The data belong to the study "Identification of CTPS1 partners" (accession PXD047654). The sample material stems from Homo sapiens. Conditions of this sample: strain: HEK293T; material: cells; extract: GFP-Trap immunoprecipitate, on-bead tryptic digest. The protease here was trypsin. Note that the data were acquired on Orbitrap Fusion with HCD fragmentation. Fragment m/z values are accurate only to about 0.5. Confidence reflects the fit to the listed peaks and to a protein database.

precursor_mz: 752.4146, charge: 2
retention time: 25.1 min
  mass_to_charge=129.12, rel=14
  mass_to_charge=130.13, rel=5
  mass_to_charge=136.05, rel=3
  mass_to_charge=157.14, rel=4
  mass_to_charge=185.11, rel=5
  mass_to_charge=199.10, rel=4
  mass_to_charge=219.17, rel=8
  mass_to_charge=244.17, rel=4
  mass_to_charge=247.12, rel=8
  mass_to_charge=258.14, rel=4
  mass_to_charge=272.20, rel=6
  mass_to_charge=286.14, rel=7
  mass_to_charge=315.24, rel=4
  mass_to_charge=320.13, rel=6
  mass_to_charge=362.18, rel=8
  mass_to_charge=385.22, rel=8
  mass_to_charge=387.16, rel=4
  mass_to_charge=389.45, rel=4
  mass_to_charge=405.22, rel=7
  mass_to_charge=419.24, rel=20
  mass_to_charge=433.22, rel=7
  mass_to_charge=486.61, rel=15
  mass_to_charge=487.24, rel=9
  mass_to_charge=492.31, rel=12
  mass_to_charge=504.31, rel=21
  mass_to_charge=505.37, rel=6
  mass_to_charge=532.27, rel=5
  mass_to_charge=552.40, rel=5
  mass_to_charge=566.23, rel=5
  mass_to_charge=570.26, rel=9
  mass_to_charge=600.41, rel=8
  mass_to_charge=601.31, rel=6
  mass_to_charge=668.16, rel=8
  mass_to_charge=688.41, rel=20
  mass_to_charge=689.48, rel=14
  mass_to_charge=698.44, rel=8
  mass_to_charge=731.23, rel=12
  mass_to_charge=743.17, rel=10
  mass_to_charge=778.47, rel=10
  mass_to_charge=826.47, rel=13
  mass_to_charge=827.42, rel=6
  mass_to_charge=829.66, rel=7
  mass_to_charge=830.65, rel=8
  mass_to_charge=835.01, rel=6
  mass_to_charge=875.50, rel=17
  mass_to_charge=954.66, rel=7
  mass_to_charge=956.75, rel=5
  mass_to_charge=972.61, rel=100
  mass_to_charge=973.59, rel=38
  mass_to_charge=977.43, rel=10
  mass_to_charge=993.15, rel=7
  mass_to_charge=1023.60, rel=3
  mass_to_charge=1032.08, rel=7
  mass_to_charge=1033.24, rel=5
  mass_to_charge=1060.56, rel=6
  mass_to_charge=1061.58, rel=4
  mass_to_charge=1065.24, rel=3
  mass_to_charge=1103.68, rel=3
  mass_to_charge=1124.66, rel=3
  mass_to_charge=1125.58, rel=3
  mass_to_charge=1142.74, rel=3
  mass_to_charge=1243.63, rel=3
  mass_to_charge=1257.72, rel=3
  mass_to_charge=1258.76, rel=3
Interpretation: VFDGIPPPYDKKK 0.99
PTMs: none
Monoisotopic mass: 1502.8133 Da
Matched intensity: 52%
Bonds covered: 6 of 12
Precursor neutral mass: 1502.815 Da
Ion assignments:
  mass_to_charge=129.12, rel=14, label=y1-H2O
  mass_to_charge=130.13, rel=5, label=unknown
  mass_to_charge=136.05, rel=3, label=immonium Y
  mass_to_charge=157.14, rel=4, label=unknown
  mass_to_charge=185.11, rel=5, label=unknown
  mass_to_charge=199.10, rel=4, label=unknown
  mass_to_charge=219.17, rel=8, label=a2
  mass_to_charge=244.17, rel=4, label=unknown
  mass_to_charge=247.12, rel=8, label=b2
  mass_to_charge=258.14, rel=4, label=y2-NH3
  mass_to_charge=272.20, rel=6, label=unknown
  mass_to_charge=286.14, rel=7, label=unknown
  mass_to_charge=315.24, rel=4, label=unknown
  mass_to_charge=320.13, rel=6, label=unknown
  mass_to_charge=362.18, rel=8, label=b3
  mass_to_charge=385.22, rel=8, label=y3-H2O
  mass_to_charge=387.16, rel=4, label=unknown
  mass_to_charge=389.45, rel=4, label=unknown
  mass_to_charge=405.22, rel=7, label=unknown
  mass_to_charge=419.24, rel=20, label=b4
  mass_to_charge=433.22, rel=7, label=unknown
  mass_to_charge=486.61, rel=15, label=y8++
  mass_to_charge=487.24, rel=9, label=unknown
  mass_to_charge=492.31, rel=12, label=unknown
  mass_to_charge=504.31, rel=21, label=a5
  mass_to_charge=505.37, rel=6, label=unknown
  mass_to_charge=532.27, rel=5, label=b5
  mass_to_charge=552.40, rel=5, label=unknown
  mass_to_charge=566.23, rel=5, label=unknown
  mass_to_charge=570.26, rel=9, label=unknown
  mass_to_charge=600.41, rel=8, label=unknown
  mass_to_charge=601.31, rel=6, label=unknown
  mass_to_charge=668.16, rel=8, label=unknown
  mass_to_charge=688.41, rel=20, label=unknown
  mass_to_charge=689.48, rel=14, label=unknown
  mass_to_charge=698.44, rel=8, label=a7
  mass_to_charge=731.23, rel=12, label=unknown
  mass_to_charge=743.17, rel=10, label=p-H2O++
  mass_to_charge=778.47, rel=10, label=y6
  mass_to_charge=826.47, rel=13, label=unknown
  mass_to_charge=827.42, rel=6, label=unknown
  mass_to_charge=829.66, rel=7, label=unknown
  mass_to_charge=830.65, rel=8, label=unknown
  mass_to_charge=835.01, rel=6, label=unknown
  mass_to_charge=875.50, rel=17, label=y7
  mass_to_charge=954.66, rel=7, label=unknown
  mass_to_charge=956.75, rel=5, label=unknown
  mass_to_charge=972.61, rel=100, label=y8
  mass_to_charge=973.59, rel=38, label=y8 M+1
  mass_to_charge=977.43, rel=10, label=unknown
  mass_to_charge=993.15, rel=7, label=unknown
  mass_to_charge=1023.60, rel=3, label=unknown
  mass_to_charge=1032.08, rel=7, label=unknown
  mass_to_charge=1033.24, rel=5, label=unknown
  mass_to_charge=1060.56, rel=6, label=unknown
  mass_to_charge=1061.58, rel=4, label=unknown
  mass_to_charge=1065.24, rel=3, label=unknown
  mass_to_charge=1103.68, rel=3, label=unknown
  mass_to_charge=1124.66, rel=3, label=y10-H2O
  mass_to_charge=1125.58, rel=3, label=unknown
  mass_to_charge=1142.74, rel=3, label=y10
  mass_to_charge=1243.63, rel=3, label=unknown
  mass_to_charge=1257.72, rel=3, label=y11
  mass_to_charge=1258.76, rel=3, label=y11 M+1